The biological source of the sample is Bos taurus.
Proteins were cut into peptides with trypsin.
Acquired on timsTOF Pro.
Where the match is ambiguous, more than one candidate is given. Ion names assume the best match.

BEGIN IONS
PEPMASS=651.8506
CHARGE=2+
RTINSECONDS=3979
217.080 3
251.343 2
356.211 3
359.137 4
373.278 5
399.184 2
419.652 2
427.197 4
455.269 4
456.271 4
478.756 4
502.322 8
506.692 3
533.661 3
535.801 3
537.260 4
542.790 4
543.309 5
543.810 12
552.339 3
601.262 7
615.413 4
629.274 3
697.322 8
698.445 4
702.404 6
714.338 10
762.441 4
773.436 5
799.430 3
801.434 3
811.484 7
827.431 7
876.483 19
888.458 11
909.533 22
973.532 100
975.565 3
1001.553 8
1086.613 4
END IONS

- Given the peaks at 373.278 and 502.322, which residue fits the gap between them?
  Gap 129.044: glutamate (E), residue mass 129.043.

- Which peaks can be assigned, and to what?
  373.278 is y3 +ILK, 502.322 is y4 +E, 615.413 is y5 +L, 762.441 is y6 +M(+15.99), 876.483 is y7 +N, 973.532 is y8 +P, 1086.613 is y9 +L, 543.810 is y9(2+), 217.080 is b2 +TD, 909.533 is y8-CH4SO, 478.756 is y8-NH3(2+), 359.137 is PNM(+15.99) internal, 601.262 is PNM(+15.99)LE internal

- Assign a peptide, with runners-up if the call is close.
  {"TDLPNM(+15.99)LEILK": "high, 99%"}

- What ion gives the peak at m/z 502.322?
  It is y4 at m/z 502.322: the last 4 residues (EILK), charge 1+.

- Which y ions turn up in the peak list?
  y3, y4, y5, y6, y7, y8 and y9.

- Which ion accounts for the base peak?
  m/z 973.532 is labelled y8, which refers to the last 8 residues (PNMLEILK), charge 1+.